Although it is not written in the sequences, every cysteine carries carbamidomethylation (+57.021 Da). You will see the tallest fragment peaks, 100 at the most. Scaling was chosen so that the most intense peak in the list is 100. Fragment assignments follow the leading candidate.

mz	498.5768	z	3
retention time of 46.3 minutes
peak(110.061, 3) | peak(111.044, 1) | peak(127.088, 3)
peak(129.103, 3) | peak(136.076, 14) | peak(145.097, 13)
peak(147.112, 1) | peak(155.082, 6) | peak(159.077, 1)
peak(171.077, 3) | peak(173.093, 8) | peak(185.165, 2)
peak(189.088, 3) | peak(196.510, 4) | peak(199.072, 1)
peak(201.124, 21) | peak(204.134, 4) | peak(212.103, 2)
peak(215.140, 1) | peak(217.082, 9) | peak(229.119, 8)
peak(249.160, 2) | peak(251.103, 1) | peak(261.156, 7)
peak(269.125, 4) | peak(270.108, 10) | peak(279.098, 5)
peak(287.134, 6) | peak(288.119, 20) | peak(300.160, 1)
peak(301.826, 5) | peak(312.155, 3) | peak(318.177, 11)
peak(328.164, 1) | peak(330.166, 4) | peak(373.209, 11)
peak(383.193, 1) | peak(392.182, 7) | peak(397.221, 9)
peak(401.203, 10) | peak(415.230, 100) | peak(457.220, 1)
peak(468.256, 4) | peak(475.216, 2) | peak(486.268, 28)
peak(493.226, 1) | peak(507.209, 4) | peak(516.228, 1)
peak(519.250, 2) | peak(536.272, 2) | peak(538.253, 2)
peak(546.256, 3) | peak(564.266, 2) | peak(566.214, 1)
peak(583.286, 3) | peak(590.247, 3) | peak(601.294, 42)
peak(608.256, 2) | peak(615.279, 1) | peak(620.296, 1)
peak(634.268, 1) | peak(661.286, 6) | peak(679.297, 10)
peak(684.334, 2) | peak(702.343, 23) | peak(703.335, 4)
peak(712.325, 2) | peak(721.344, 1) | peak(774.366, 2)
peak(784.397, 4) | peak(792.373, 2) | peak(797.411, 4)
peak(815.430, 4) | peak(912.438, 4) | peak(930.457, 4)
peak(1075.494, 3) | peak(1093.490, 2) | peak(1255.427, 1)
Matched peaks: y1 +K at 147.112, y2 +G at 204.134, y3 +G at 261.156, y4 +G at 318.177, y5 +P at 415.230, y6 +A at 486.268, y7 +D at 601.294, y8 +T at 702.343, y9 +L at 815.430, y10 +D at 930.457, b2 +AT at 173.093, b3 +D at 288.119, b4 +I at 401.203, b5 +Y at 564.266, b6 +D at 679.297, b7 +L at 792.373, y1-H2O at 129.103, y7-H2O at 583.286, y8-H2O at 684.334, y9-H2O at 797.411, y10-H2O at 912.438, y10-NH3++ at 457.220, y11-H2O++ at 538.253, y14-NH3++ at 703.335, b2-H2O at 155.082, b3-H2O at 270.108, b4-H2O at 383.193, b5-H2O at 546.256, b6-H2O at 661.286, b7-H2O at 774.366, a2 at 145.097, a4 at 373.209, a5 at 536.272, internal TD-CO at 189.088, internal TD-H2O at 199.072, internal DI-CO at 201.124, internal PGG at 212.103, internal LT at 215.140, internal TD at 217.082, internal DI at 229.119, internal YD-CO at 251.103, internal PGGG at 269.125, internal YD at 279.098, internal TDI-H2O at 312.155, internal TDI at 330.166, internal DIY at 392.182, internal TDIY at 493.226, internal DIYD at 507.209, immonium Y at 136.076
Match: ATDIYDLTDAPGGGK (99%)
Mass error: +2.7 ppm | Matched intensity: 86% | Bonds covered: 13 of 14 | From protein: VOC domain-containing protein (SMACR_03010, A0A8S8ZFN0) | Position in protein: 98-112 | Stretches of unproven order: A1-T2

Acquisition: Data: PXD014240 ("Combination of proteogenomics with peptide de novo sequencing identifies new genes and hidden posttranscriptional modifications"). Sampled organism(s): Sordaria macrospora. Proteolytic enzyme: trypsin.